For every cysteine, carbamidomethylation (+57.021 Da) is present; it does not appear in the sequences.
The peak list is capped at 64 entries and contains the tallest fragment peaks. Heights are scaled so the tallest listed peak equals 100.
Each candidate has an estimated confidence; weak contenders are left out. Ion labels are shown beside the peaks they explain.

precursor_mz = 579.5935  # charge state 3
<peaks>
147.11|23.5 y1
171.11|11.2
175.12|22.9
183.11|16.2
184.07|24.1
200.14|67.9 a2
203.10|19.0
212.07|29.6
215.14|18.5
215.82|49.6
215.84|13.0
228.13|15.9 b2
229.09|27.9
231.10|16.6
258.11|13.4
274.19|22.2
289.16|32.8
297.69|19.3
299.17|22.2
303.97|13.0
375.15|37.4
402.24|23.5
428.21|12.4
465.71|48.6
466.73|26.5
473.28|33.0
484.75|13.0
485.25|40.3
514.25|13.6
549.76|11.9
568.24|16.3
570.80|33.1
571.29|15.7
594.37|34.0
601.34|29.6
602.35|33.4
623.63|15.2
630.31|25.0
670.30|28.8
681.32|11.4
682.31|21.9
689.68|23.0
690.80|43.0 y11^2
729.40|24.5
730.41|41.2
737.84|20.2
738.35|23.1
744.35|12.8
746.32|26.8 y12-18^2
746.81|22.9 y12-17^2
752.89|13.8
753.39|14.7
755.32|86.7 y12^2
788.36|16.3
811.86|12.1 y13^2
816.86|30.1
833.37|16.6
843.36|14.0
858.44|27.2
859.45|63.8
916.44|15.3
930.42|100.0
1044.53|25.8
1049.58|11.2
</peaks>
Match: NLEENYCRNPNGEK - 90%
Matched intensity: 18% | Backbone bonds with an ion: 4 of 13 | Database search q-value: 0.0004 | Protein: Plasminogen (PLG, P06868) | Residues: 325-338 | Species: Bos taurus | Neutral mass: 1735.759 Da | Order not fixed by the main ion series: E4-E13
Further peaks fit a co-eluting peptide: LGQEQQALNR, charge 2, m/z 578.81; its peaks: b2 171.11, y1 175.12, y2 289.16, b3 299.17, y3 402.24, b4 428.21, y4 473.28, y5 601.34, y6 729.40, y7 858.44

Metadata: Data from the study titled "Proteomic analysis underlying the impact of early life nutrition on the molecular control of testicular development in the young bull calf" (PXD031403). Organism(s): Bos taurus. Recorded for this sample: material: testes parenchyma. Protein cleavage by trypsin. The peptide ions were fragmented by HCD; the mass spectrometer was Q Exactive.